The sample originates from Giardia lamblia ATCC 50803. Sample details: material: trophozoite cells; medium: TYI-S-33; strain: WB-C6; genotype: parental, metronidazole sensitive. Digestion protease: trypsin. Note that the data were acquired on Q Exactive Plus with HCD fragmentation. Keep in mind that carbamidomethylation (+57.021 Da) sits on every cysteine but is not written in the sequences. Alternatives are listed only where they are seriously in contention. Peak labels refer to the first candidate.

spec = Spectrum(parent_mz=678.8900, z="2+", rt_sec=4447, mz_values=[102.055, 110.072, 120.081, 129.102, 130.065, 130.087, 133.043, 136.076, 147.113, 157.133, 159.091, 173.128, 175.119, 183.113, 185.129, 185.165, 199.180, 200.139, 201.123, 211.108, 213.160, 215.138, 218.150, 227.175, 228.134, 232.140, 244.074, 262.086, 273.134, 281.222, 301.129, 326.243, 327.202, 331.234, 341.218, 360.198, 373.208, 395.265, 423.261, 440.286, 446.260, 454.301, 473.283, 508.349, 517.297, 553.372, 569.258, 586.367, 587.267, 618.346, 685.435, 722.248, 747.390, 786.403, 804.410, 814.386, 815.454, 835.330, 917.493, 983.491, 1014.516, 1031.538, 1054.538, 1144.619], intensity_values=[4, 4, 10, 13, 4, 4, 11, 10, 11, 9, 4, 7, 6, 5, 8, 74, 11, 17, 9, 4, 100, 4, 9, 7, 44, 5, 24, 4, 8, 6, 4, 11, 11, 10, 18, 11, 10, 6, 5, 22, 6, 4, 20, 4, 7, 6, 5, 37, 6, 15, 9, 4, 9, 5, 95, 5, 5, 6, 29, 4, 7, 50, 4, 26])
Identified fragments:
102.055  immonium E
129.102  y1-H2O
130.087  y1-NH3
147.113  y1
157.133  internal LA-CO
185.129  internal LA
185.165  a2
199.180  internal LI-CO
200.139  y2-H2O
201.123  y2-NH3
213.160  b2
218.150  y2
227.175  internal LI
228.134  internal IN
326.243  b3
331.234  y3
341.218  internal LIN
423.261  b4-NH3
440.286  b4
446.260  y4
454.301  internal LINI
517.297  y5
553.372  b5
618.346  y6
747.390  y7
786.403  y8-H2O
804.410  y8
917.493  y9
1014.516  y10-NH3
1031.538  y10
1144.619  y11
Rank 1: VLINIGETADLAK 0.99
Molecular formula: C60H105N15O20
Calculated mass: 1355.7660 Da
Cleavages seen: 11 of 12
From protein: Heat-shock protein (GL50803_0016412, A8BQB8)
Residues: 638-650
Stretches of unproven order: V1-L2